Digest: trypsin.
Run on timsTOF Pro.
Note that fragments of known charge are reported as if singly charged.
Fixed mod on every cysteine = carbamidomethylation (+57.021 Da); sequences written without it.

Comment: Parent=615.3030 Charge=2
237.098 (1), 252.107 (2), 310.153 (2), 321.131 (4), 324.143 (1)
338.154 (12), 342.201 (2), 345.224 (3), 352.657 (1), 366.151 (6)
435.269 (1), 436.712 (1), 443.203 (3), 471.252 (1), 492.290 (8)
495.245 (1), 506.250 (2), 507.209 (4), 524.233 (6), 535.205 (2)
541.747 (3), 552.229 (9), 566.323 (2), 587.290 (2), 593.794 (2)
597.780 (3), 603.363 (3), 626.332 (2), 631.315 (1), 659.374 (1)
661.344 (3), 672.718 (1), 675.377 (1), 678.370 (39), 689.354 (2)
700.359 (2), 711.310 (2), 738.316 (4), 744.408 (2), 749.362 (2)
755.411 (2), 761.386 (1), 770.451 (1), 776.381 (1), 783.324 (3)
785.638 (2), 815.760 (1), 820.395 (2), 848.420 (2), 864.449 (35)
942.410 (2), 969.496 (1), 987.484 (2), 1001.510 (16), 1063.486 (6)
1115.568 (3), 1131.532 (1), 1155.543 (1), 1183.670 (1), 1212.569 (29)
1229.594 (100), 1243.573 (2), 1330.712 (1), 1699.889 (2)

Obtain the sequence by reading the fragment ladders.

Taking the precursor at m/z 615.3030 with its charge of 2+, we get a neutral mass of 1228.591 Da.

y ladder from the C-terminus, baseline water + proton = 19.018:
y(n) 345.224: +326.206 = a stretch that the mass alone does not identify
y(n) 492.290: +147.066 = F
y(n) 678.370: +186.080 = W
y(n) 864.449: +186.079 = W
y(n) 1001.510: +137.061 = H
y(n) 1115.568: +114.058 = N
The last y ion falls 114.03 short of MH+, which corresponds to maybe N, or G + G

With a proton (1.007) as the starting point, the b ladder from the N-terminus reads:
b(n) 366.151: +365.144 = a stretch that the mass alone does not identify
b(n) 552.229: +186.078 = W
b(n) 738.316: +186.087 = W
b(n) 942.410: +204.094 = possibly F + G
Interval from the last b ion to the full peptide (MH+ less H2O): 269.18 = possibly L/I + R

Between the cleavages of b 942.410 and y 345.224, by the precursor mass: 57.03 = G

That gives <114.03>NHWWFG<269.18>; these steps do not settle the rest.

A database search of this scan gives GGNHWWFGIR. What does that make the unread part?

114.03 = GG (calculated 114.043)
269.18 = IR (calculated 269.185)
Peptide mass: 1228.589 Da (calculated).

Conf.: very strong
Assignments:
mz,ion
345.224,y3
492.290,y4
678.370,y5
864.449,y6
1001.510,y7
1115.568,y8
366.151,b4
552.229,b5
738.316,b6
942.410,b8
661.344,y5-NH3
1155.543,y9-NH3
535.205,b5-NH3
338.154,a4
524.233,a5
1229.594,parent